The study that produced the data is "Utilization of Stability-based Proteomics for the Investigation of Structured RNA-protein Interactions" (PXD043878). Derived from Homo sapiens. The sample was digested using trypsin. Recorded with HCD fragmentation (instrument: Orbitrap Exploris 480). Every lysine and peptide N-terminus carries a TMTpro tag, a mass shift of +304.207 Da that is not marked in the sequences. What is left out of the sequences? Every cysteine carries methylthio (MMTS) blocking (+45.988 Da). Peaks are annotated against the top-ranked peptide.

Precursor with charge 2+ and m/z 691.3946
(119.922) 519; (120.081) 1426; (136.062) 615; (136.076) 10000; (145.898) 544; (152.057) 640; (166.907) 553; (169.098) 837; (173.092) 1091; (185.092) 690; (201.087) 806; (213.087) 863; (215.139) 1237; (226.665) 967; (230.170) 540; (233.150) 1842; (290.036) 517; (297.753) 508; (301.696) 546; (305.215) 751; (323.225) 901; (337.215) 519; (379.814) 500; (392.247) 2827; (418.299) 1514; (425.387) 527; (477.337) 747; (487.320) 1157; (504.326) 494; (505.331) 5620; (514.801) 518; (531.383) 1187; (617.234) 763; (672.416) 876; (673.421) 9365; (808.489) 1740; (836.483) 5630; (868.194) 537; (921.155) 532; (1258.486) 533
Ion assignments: [(136.08, "Y immonium"), (169.10, "int. PA"), (173.09, "int. AE-CO"), (201.09, "int. AE"), (215.14, "y2-H2O"), (233.15, "y2"), (305.22, "whole tag"), (392.25, "b1"), (477.34, "a2"), (487.32, "b2-H2O"), (505.33, "b2"), (673.42, "b4"), (808.49, "a5"), (836.48, "b5")]
Best hit: SIPAYLAETL [99%]
Modified residues: only the fixed ones; Theoretical neutral mass: 1380.7825 Da; Error: -5.7 ppm; Share of listed intensity explained: 70%; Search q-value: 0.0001; Protein match: Annexin A5 (ANXA5, P08758); Measured neutral mass: 1380.775 Da; Residues the ladder does not order: P3-A4, L6-E8, T9-L10